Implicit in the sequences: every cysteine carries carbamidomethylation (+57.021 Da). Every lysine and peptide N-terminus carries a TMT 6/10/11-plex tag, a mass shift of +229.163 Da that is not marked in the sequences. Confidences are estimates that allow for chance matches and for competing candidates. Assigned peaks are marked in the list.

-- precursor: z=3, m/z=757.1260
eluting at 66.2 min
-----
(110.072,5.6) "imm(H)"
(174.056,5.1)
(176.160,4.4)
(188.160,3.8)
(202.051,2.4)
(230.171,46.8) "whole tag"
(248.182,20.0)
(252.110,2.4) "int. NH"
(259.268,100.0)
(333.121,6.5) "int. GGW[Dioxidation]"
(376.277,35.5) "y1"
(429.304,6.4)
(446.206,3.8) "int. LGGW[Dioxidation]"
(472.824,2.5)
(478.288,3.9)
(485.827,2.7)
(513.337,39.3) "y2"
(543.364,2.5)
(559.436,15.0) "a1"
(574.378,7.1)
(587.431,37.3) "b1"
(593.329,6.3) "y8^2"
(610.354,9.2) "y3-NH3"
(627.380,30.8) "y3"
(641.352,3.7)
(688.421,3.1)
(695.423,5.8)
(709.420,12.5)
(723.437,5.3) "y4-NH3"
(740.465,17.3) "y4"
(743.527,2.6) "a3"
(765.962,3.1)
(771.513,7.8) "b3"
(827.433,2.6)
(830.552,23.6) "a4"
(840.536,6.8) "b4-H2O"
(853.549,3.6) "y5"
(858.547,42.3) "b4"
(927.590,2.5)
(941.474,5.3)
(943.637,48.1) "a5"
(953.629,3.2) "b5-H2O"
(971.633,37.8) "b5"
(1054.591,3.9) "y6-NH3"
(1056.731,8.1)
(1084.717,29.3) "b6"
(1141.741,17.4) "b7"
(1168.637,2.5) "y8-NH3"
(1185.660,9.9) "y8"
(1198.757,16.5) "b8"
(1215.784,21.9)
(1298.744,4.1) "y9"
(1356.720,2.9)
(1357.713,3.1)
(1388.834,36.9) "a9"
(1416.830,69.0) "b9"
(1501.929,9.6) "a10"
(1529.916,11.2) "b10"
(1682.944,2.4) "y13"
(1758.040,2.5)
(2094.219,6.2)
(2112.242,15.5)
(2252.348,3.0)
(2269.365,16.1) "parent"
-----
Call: KPSSILGGW[Dioxidation]IINHK
Match probability: 90%
Precursor mass error: -0.0 ppm
Matched intensity: 72%
Organism: Bacillus subtilis
Observed mass: 2268.356 Da

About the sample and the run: Sample origin: Bacillus subtilis PY79. Conditions of this sample: strain: PY79; material: mature spores; extract: high pH reversed-phase peptide fraction; fraction: 8. enzyme=trypsin. The instrument used was Orbitrap Fusion.